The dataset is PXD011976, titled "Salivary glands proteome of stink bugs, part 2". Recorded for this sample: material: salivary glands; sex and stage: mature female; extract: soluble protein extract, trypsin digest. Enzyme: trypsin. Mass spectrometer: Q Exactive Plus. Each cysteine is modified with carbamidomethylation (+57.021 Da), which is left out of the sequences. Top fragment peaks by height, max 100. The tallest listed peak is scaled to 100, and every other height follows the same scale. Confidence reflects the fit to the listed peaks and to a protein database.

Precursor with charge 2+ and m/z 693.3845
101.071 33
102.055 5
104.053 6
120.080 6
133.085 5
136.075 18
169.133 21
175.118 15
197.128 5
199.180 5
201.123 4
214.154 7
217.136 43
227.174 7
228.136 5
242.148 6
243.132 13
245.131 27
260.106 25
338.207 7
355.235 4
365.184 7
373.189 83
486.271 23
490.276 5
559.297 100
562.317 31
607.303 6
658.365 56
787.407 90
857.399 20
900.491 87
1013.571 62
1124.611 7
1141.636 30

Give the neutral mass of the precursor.
1384.754 Da [(m/z − 1.00728) × 2].

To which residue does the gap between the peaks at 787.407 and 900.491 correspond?
Gap 113.084: leucine or isoleucine (L/I), residue mass 113.084.

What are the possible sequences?
IMQLLEVPWTR
Match confidence: confident

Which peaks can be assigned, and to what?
[(559.297, "y4"), (787.407, "y6"), (900.491, "y7"), (373.189, "b3"), (1013.571, "y8"), (658.365, "y5"), (217.136, "a2"), (101.071, "imm(Q)"), (562.317, "y9-H2O 2+"), (1141.636, "y9"), (245.131, "b2"), (260.106, "int MQ"), (486.271, "b4"), (169.133, "int VP-CO"), (175.118, "y1"), (243.132, "int LE"), (1124.611, "y9-NH3"), (227.174, "int LL"), (214.154, "int QL-CO"), (104.053, "imm(M)"), (242.148, "int QL"), (102.055, "imm(E)"), (197.128, "int VP"), (199.180, "int LL-CO"), (355.235, "int QLL")]

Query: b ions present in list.
b2, b3 and b4.

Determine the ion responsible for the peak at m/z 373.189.
That peak, m/z 373.189, is b3: the first 3 residues (IMQ), charge 1+.

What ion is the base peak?
That peak, m/z 559.297, is y4: the last 4 residues (PWTR), charge 1+.